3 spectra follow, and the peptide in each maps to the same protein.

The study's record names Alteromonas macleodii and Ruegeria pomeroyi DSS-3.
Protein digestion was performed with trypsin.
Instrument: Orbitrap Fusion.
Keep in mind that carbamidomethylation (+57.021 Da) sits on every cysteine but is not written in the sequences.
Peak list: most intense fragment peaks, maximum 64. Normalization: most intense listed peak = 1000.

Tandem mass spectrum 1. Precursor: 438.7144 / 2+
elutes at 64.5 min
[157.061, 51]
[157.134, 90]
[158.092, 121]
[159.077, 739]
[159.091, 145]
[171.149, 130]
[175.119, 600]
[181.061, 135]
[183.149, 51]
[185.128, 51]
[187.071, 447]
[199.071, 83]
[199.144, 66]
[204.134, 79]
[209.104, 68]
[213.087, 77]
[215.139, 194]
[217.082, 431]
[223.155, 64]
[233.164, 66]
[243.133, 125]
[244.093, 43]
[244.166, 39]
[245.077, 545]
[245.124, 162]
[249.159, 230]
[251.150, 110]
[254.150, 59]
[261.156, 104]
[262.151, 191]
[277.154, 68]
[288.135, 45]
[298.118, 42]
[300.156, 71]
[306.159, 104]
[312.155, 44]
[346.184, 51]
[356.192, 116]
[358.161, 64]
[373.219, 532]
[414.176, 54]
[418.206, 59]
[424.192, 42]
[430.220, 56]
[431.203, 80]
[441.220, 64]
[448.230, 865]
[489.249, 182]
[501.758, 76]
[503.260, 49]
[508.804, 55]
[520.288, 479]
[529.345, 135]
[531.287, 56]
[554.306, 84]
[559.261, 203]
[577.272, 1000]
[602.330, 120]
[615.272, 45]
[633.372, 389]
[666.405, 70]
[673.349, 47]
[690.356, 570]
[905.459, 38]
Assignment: DALEWSR [almost certain]
Fragment ions: 175.119 y1+, 262.151 y2+, 448.230 y3+, 577.272 y4+, 690.356 y5+, 187.071 b2+, 300.156 b3+, 615.272 b5+, 158.092 y1-NH3+, 245.124 y2-NH3+, 430.220 y3-H2O+, 431.203 y3-NH3+, 559.261 y4-H2O+, 159.077 a2+, 157.134 int AL-CO, 185.128 int AL, 215.139 int LE-CO, 243.133 int LE, 159.091 immonium W

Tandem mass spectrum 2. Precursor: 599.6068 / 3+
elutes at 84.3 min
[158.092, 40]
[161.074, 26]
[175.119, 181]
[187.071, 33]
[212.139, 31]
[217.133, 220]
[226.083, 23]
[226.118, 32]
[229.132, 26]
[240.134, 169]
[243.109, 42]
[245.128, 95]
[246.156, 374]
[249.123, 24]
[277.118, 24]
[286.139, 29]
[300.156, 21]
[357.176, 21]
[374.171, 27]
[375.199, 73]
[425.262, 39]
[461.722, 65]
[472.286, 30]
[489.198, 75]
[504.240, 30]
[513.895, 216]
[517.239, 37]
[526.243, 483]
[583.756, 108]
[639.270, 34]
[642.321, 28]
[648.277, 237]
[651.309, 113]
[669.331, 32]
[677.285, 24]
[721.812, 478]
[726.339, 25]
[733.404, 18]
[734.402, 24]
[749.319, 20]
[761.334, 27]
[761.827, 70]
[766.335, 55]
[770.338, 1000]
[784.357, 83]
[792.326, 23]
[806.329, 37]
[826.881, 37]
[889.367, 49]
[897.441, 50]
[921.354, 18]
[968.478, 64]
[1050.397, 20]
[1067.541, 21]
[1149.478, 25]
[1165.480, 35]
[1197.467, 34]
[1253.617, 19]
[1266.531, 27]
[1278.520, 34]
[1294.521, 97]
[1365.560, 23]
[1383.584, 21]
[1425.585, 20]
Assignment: GSLPFEDERDFEEAR [almost certain]
Fragment ions: 175.119 y1+, 246.156 y2+, 375.199 y3+, 504.240 y4+, 651.309 y5+, 766.335 y6+, 461.722 y7++, 526.243 y8++, 583.756 y9++, 648.277 y10++, 721.812 y11++, 770.338 y12++, 513.895 y12+++, 826.881 y13++, 158.092 y1-NH3+, 229.132 y2-NH3+, 517.239 y8-H2O++, 1149.478 y9-NH3+, 1278.520 y10-NH3+, 639.270 y10-H2O++, 1425.585 y11-NH3+, 761.334 y12-H2O++, 761.827 y12-NH3++, 240.134 b3-H2O+, 217.133 int PF-CO, 245.128 int PF, 249.123 int FE-CO, 277.118 int FE, 374.171 int PFE, 489.198 int PFED

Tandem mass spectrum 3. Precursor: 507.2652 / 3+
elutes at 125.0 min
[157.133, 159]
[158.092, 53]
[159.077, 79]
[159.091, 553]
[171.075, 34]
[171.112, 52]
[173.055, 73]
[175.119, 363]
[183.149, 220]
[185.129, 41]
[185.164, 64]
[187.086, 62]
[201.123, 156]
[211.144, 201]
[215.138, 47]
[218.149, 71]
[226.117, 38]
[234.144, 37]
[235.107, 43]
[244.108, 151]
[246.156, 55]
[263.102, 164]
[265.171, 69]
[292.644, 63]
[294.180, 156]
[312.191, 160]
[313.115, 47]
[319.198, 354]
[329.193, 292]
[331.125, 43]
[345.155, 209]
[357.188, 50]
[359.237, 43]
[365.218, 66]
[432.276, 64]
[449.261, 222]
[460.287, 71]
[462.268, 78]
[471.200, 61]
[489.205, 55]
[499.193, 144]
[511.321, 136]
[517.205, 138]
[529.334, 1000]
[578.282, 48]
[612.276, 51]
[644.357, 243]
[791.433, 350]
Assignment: GDTGWIVFDPLTAK [almost certain]
Fragment ions: 218.149 y2+, 319.198 y3+, 432.276 y4+, 529.334 y5+, 265.171 y5++, 644.357 y6+, 791.433 y7+, 173.055 b2+, 331.125 b4+, 517.205 b5+, 201.123 y2-NH3+, 511.321 y5-H2O+, 313.115 b4-H2O+, 499.193 b5-H2O+, 612.276 b6-H2O+, 489.205 a5+, 159.077 int TG, 183.149 int PL-CO, 211.144 int PL, 215.138 int LT, 235.107 int FD-CO, 244.108 int GW, 263.102 int FD, 294.180 int PLT-H2O, 312.191 int PLT, 345.155 int TGW, 159.091 immonium W

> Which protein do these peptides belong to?
Metallo-beta-lactamase family protein (SPO3036, Q5LP16, Ruegeria pomeroyi).

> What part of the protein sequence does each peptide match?
GSLPFEDERDFEEAR (49-63), GDTGWIVFDPLTAK (141-154), DALEWSR (329-335).

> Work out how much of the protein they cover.
The protein has 686 residues and they cover 36 of them (5%).